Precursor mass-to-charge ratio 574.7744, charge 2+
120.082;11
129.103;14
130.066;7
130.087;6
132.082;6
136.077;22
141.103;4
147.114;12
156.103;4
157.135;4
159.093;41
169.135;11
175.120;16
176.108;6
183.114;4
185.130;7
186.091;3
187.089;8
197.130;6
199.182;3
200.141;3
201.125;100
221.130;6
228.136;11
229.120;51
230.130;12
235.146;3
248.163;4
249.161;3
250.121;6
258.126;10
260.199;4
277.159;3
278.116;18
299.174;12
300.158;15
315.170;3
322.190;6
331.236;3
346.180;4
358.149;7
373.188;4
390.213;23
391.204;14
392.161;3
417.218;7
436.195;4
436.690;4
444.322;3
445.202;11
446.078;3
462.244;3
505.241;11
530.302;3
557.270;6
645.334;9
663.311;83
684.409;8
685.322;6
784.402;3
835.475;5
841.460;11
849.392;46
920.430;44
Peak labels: a2 = 201.125, y6 = 663.311, b2 = 229.120, y7 = 849.392, y8 = 920.430, imm. W = 159.093, y3 = 390.213, y1 = 175.120, b3 = 300.158, internal-AW-CO = 230.130, y4 = 505.241, internal-AW = 258.126, internal-IA = 185.130, internal-IA-CO = 157.135, y3-NH3 = 373.188
Match: DIAWSADSQR (confidence 0.99)
PTMs: none
Elemental formula: C48H73N15O18
Theoretical neutral mass: 1147.5258 Da
Matched intensity: 59%
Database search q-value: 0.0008
From protein: Actin-interacting protein 1 (A0A8R2AI39)
Taxon: Bombyx mori
Precursor neutral mass: 1147.534 Da

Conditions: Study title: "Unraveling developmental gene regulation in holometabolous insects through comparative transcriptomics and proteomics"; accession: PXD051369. The sample material stems from Bombyx mori. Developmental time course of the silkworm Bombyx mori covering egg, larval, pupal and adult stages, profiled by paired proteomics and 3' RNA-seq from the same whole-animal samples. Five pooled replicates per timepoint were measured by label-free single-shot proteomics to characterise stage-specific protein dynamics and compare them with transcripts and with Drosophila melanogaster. Sample conditions: material: whole animal; time: egg, freshly laid (white); stage: egg. Proteins were cut into peptides with trypsin. Acquisition details: instrument Orbitrap Exploris 480, fragmentation HCD.